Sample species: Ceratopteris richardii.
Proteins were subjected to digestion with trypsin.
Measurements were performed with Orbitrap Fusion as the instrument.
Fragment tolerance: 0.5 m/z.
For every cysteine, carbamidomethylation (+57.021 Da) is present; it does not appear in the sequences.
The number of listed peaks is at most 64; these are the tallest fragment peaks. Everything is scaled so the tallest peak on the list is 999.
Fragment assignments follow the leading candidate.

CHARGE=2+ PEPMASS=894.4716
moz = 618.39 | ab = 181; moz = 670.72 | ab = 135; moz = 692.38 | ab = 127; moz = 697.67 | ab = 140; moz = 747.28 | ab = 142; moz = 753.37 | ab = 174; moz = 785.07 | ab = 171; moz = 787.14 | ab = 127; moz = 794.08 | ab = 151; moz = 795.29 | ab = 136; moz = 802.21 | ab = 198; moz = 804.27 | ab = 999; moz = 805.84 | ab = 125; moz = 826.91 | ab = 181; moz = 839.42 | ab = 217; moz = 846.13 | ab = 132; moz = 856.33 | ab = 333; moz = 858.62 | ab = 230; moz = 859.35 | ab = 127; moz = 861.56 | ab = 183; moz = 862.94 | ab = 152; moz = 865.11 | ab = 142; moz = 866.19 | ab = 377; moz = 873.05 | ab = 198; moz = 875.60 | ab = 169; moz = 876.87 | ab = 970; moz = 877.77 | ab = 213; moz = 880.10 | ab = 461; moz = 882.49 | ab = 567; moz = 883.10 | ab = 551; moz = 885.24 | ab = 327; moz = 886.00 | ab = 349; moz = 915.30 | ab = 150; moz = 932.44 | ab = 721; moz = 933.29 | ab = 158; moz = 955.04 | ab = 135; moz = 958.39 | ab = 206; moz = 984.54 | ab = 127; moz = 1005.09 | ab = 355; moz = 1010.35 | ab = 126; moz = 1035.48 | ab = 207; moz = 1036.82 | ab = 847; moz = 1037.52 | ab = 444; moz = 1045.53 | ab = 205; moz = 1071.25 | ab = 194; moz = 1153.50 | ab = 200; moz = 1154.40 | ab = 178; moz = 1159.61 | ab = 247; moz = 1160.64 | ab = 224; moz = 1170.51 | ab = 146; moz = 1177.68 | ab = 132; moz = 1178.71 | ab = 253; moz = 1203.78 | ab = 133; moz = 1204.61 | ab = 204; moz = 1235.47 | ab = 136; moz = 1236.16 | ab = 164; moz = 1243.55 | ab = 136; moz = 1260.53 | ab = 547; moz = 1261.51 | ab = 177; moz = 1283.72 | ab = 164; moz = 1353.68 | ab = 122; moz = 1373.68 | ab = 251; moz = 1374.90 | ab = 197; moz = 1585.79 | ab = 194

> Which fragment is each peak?
y6 618.39
y7 747.28
y8 804.27
b8-NH3 839.42
b8 856.33
prec-H2O 2+ 885.24
y9 932.44
y9 iso1 933.29
b9 984.54
y10 1045.53
b11-NH3 1153.50
b11-NH3 iso1 1154.40
y11 1159.61
y11 iso1 1160.64
b11 1170.51
y12-NH3 1243.55
y12 1260.53
y12 iso1 1261.51
b12 1283.72
b13-NH3 1353.68
y13 1373.68
y15-H2O 1585.79

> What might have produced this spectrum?
IATEITNLQGELSDVGK
Conf.: 99%

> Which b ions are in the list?
b8, b9, b11 and b12.